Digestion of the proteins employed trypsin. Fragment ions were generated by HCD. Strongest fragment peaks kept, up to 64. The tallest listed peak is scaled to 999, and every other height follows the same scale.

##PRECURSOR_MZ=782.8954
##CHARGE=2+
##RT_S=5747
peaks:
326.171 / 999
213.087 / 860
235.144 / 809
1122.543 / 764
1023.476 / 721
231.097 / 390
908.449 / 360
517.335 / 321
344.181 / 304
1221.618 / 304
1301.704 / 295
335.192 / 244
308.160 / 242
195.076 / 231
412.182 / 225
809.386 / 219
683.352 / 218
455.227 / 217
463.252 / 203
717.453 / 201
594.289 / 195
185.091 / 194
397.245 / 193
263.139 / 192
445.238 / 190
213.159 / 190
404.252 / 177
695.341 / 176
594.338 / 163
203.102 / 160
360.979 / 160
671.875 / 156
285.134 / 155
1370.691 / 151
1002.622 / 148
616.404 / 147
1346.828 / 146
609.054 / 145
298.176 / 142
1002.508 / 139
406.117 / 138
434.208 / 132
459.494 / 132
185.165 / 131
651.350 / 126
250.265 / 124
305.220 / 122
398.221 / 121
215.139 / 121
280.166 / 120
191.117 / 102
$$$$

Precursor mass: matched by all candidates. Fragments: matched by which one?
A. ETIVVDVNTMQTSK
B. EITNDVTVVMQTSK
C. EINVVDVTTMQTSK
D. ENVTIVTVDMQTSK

Answer: A
Ion matches (b and y): 11 for A, 5 for B, 4 for C and 4 for D.

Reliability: very high
Fragment annotation: [(335.192, "y3"), (463.252, "y4"), (594.289, "y5"), (695.341, "y6"), (809.386, "y7"), (908.449, "y8"), (1023.476, "y9"), (1122.543, "y10"), (1221.618, "y11"), (231.097, "b2"), (344.181, "b3"), (445.238, "y4-H2O"), (213.087, "b2-H2O"), (326.171, "b3-H2O"), (203.102, "a2"), (185.165, "IV-CO internal"), (213.159, "IV internal"), (215.139, "TI internal")]